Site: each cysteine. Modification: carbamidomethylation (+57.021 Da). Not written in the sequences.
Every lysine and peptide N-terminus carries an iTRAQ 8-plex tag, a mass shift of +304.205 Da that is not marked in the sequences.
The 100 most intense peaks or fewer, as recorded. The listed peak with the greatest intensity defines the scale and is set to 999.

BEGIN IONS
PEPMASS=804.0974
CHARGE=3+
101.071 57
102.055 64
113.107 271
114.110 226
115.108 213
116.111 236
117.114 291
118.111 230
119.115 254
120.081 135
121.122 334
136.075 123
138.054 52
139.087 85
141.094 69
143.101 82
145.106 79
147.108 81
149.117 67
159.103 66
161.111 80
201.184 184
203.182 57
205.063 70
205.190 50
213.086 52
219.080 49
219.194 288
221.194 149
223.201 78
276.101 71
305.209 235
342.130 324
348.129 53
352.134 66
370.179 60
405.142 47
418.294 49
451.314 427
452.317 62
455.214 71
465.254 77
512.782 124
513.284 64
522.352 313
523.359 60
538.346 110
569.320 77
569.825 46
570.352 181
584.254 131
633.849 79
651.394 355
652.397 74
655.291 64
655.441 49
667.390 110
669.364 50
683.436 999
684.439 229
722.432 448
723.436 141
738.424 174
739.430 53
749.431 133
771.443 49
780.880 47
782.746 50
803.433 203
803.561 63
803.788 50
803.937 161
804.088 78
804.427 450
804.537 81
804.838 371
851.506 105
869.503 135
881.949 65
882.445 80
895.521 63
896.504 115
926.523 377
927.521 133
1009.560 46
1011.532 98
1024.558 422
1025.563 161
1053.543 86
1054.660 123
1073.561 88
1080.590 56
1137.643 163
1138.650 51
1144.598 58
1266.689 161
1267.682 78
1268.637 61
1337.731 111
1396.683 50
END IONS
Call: PPAIPDEIQ[Deamidated]AM[Oxidation]GFAEAK, probability 99%
Matched intensity: 61%
Bonds covered: 13 of 16
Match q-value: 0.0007
Protein's organism: Phaeodactylum tricornutum
Peak labels: 683.436 (b4), 722.432 (y4), 451.314 (y1), 1024.558 (b7), 926.523 (y6), 651.394 (y3), 121.122 (reporter), 342.130 (internal PDE), 522.352 (y2), 117.114 (reporter), 113.107 (reporter), 119.115 (reporter), 116.111 (reporter), 118.111 (reporter), 684.439 (b4 iso1), 114.110 (reporter), 115.108 (reporter), 570.352 (b3), 1137.643 (b8), 1266.689 (b9), 1025.563 (b7 iso1), 723.436 (y4 iso1), 869.503 (y5), 927.521 (y6 iso1), 584.254 (internal PDEIQ[Deamidated]), 1337.731 (b10), 851.506 (y5-H2O), 1073.561 (y7), 1267.682 (b9 iso1), 652.397 (y3 iso1), 276.101 (internal AM[Oxidation]G), 455.214 (internal IPDE), 205.063 (internal M[Oxidation]G), 352.134 (internal M[Oxidation]GF), 655.291 (internal PDEIQ[Deamidated]A), 102.055 (imm. E), 895.521 (b6), 452.317 (y1 iso1), 523.359 (y2 iso1), 1144.598 (y8), 1080.590 (y8-CH4SO), 213.086 (internal PD), 1138.650 (b8 iso1), 655.441 (a4), 219.080 (internal AM[Oxidation]), 405.142 (internal Q[Deamidated]AM[Oxidation]G), 1009.560 (y7-CH4SO)

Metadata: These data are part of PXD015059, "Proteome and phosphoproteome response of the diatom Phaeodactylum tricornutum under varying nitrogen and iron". Derived from Phaeodactylum tricornutum. Sample details: material: cells. Digested with trypsin. Acquisition was done on LTQ Orbitrap Velos.